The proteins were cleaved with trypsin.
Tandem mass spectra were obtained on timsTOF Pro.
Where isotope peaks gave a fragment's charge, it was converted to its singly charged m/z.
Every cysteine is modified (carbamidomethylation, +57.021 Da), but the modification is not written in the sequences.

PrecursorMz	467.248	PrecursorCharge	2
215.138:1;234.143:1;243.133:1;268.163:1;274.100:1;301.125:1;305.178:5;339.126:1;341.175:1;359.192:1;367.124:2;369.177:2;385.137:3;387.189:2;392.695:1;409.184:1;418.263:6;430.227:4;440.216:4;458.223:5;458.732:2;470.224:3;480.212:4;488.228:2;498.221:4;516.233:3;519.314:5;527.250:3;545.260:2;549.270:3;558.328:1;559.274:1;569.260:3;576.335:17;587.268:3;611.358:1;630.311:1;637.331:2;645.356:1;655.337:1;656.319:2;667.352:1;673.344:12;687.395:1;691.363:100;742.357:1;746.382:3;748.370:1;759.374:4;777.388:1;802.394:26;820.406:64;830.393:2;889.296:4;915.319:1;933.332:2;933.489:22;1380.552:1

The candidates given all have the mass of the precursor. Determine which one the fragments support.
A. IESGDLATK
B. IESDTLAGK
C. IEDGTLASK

Candidate C. b and y ions matched in the spectrum: 4 for A, 3 for B and 9 for C.

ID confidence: 99%
Labelled peaks: a2+ (215.138) | y2+ (234.143) | b2+ (243.133) | internal DGT (274.100) | y3+ (305.178) | internal DGTL (387.189) | y4+ (418.263) | precursor-NH3++ (458.732) | b5-H2O+ (498.221) | b5+ (516.233) | y5+ (519.314) | y6-H2O+ (558.328) | y6+ (576.335) | y7-H2O+ (673.344) | y7+ (691.363) | y8-H2O+ (802.394) | y8+ (820.406) | precursor+ (933.489)